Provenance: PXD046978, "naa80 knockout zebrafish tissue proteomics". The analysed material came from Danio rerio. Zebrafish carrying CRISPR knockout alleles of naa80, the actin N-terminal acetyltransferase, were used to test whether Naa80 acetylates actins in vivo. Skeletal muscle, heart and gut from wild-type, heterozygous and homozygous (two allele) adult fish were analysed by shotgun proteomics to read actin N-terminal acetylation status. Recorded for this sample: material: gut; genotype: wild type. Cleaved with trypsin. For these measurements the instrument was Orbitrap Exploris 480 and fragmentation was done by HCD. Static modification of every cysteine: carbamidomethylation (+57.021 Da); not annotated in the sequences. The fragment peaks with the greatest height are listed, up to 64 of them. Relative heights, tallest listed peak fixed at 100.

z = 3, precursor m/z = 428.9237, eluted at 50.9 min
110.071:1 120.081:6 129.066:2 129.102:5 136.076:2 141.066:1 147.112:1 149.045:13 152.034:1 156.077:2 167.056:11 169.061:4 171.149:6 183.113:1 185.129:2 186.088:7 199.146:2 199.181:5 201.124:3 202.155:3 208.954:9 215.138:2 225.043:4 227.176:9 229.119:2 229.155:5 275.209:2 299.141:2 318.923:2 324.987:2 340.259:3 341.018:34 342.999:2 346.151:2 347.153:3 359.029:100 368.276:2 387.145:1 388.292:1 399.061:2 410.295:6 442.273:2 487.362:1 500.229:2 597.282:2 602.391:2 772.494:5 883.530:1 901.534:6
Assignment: GQVVEGLDVIKK (probable)
Calculated mass: 1283.7449 Da; Precursor error: +3.4 ppm; Bond coverage: 8 of 11; From protein: Peptidyl-prolyl cis-trans isomerase (ppiaa, A0A8M1PHT1); Organism: Danio rerio; Precursor neutral mass: 1283.749 Da; Peptide ends: one end was not made by the enzyme
Matched peaks:
- b2+, 186.088
- y8+, 901.534
- y7+, 772.494
- y1-H2O+, 129.102
- b2-NH3+, 169.061
- y5+, 602.391
- y2+, 275.209
- y8-H2O++, 442.273
- y1+, 147.112
- y3+, 388.292
- y4+, 487.362
- y8-H2O+, 883.530